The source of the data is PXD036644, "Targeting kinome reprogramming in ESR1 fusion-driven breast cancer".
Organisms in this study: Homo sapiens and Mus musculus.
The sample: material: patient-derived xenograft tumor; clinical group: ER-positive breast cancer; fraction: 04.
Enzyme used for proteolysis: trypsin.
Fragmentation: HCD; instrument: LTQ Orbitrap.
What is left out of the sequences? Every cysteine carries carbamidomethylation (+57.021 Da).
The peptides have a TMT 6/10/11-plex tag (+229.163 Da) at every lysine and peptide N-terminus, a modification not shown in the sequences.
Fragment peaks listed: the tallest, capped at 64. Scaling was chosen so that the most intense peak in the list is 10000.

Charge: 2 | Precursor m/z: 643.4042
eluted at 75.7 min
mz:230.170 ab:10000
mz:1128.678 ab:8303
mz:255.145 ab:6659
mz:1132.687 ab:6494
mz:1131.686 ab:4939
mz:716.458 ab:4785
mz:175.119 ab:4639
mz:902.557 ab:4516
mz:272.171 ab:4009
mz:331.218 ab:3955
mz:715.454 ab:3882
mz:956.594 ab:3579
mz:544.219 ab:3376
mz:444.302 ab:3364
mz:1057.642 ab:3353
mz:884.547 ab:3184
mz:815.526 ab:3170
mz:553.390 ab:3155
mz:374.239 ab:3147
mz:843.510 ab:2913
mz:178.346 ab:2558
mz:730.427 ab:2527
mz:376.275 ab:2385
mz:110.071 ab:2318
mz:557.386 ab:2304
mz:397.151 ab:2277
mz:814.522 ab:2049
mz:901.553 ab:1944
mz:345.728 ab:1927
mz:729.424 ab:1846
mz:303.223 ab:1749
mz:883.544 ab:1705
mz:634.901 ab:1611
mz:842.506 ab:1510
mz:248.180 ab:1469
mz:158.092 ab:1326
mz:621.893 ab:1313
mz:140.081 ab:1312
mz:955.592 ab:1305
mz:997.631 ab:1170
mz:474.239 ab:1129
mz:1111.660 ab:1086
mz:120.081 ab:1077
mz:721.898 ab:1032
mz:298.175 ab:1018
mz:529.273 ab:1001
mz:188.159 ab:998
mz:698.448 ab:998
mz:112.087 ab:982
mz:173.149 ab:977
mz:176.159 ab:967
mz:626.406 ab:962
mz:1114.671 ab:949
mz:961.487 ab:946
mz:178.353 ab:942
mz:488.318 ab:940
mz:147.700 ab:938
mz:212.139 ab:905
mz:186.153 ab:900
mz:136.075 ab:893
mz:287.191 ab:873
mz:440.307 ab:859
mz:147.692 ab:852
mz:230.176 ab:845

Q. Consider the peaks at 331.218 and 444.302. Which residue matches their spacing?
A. The distance between the peaks is 113.084, which fits the residue mass of leucine or isoleucine (L/I), 113.084.

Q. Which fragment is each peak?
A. y1 = 175.119; y2 = 272.171; y7 = 729.424; y8 = 842.506; y9 = 955.592; b1 = 331.218; b2 = 444.302; b3 = 557.386; b5 = 715.454; b6 = 814.522; b7 = 901.553; y1-NH3 = 158.092; y2-NH3 = 255.145; b4-H2O = 626.406; b7-H2O = 883.544; a1 = 303.223; internal-SLP = 298.175; Imm-R-NH3 = 112.087; intact tag = 230.170

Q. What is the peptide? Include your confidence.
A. TLLSAVSLPR
Match probability: 0.99

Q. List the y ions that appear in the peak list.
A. y1, y2, y7, y8 and y9.

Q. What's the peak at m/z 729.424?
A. m/z 729.424 corresponds to y7, i.e. the last 7 residues (SAVSLPR), charge 1+.

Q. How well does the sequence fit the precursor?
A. Computed m/z 643.4057, giving -2.3 ppm error.

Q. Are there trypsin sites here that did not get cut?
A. There are none.